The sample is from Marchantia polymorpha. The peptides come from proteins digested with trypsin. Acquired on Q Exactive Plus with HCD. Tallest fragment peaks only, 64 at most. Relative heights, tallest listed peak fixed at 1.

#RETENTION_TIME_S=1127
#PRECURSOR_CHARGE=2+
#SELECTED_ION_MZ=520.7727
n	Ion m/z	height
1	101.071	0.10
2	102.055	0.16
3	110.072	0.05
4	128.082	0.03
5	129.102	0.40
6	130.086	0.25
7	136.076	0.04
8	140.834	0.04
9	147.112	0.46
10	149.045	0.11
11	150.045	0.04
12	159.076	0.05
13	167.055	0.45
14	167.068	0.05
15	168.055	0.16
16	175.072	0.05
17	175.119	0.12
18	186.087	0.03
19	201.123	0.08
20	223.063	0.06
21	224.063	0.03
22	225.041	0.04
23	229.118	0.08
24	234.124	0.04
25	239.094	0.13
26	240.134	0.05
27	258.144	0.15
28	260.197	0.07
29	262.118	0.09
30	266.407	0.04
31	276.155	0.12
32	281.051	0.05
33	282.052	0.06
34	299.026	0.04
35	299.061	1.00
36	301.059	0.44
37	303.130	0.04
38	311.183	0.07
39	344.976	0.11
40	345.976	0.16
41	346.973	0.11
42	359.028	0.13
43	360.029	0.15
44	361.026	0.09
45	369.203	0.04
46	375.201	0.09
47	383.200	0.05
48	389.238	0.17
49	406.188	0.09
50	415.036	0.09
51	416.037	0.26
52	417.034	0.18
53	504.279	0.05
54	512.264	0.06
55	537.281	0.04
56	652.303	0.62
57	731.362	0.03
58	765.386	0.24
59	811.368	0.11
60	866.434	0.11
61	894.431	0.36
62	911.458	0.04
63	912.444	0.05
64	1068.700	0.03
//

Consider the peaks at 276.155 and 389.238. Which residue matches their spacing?
The spacing of 113.083 matches leucine or isoleucine (L/I), whose residue mass is 113.084.

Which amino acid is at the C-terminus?
K, lysine.

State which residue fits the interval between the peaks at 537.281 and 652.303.
The observed gap, 115.022, agrees with the residue mass of aspartate (D), 115.027.

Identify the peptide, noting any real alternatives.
{"GPRPEDIEK": 0.98}

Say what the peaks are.
y1 (147.112) | y2 (276.155) | y3 (389.238) | b3 (311.183) | b5 (537.281) | b6 (652.303) | b7 (765.386) | b7^2 (383.200) | b8 (894.431) | y1-18 (129.102) | y1-17 (130.086) | y2-18 (258.144) | a8 (866.434) | parent-17^2 (512.264) | imm(E) (102.055)